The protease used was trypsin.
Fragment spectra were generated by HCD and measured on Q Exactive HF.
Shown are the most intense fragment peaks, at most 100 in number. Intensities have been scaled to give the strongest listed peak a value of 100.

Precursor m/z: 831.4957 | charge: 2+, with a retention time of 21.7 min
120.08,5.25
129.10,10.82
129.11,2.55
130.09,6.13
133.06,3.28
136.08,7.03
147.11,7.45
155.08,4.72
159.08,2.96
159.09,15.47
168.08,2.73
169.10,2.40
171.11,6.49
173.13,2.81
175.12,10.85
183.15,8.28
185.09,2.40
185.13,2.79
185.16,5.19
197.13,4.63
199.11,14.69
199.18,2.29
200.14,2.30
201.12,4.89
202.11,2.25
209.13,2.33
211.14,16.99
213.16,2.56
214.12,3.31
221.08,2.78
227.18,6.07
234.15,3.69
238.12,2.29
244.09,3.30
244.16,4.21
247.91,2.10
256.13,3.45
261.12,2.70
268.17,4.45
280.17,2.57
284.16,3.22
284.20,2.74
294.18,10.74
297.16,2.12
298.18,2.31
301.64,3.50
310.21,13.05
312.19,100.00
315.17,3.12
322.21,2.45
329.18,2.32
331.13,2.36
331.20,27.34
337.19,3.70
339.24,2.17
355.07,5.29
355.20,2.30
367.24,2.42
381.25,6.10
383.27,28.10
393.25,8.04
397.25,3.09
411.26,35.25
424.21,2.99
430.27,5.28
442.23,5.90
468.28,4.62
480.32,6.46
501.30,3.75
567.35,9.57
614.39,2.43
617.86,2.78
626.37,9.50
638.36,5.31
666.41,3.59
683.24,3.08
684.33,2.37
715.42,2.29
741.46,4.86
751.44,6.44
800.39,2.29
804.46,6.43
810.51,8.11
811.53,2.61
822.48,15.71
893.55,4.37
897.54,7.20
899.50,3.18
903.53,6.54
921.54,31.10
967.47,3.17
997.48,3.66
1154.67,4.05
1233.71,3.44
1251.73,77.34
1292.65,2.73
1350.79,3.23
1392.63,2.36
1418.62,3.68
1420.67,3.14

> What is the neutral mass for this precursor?
1660.977 Da. Working: subtract the proton mass 1.00728 from the m/z, then multiply by 2.

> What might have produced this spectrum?
TPLVPGTVSPVLAVPSK
Conf.: 0.99
Next best: none close

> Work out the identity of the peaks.
y1-H2O	129.10
y1-NH3	130.09
y1	147.11
int PG	155.08
int GT	159.08
a2	171.11
int TV-CO	173.13
int PL-CO	183.15
int SP	185.09
int LA	185.13
int LV-CO	185.16
int VP	197.13
b2	199.11
int TV	201.12
int PL	211.14
int LV	213.16
y2	234.15
int PGT-H2O	238.12
int PGT	256.13
int AVP	268.17
int VSP	284.16
a3	284.20
b3-H2O	294.18
int PLV	310.21
b3	312.19
y3	331.20
int VPGT	355.20
int LVPG	367.24
int PVLA	381.25
a4	383.27
b4-H2O	393.25
y8-NH3²⁺	397.25
b4	411.26
y4	430.27
int PGTVS	442.23
int PVLAV	480.32
y5	501.30
y6	614.39
y13-NH3²⁺	617.86
y13²⁺	626.37
y8	810.51
y9	897.54
y12	1154.67
y13-H2O	1233.71
y13	1251.73
y14	1350.79

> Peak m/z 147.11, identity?
What appears at m/z 147.11 is y1, namely the last residue (K), charge 1+.

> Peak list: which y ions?
y1, y2, y3, y4, y5, y6, y8, y9, y12, y13 and y14.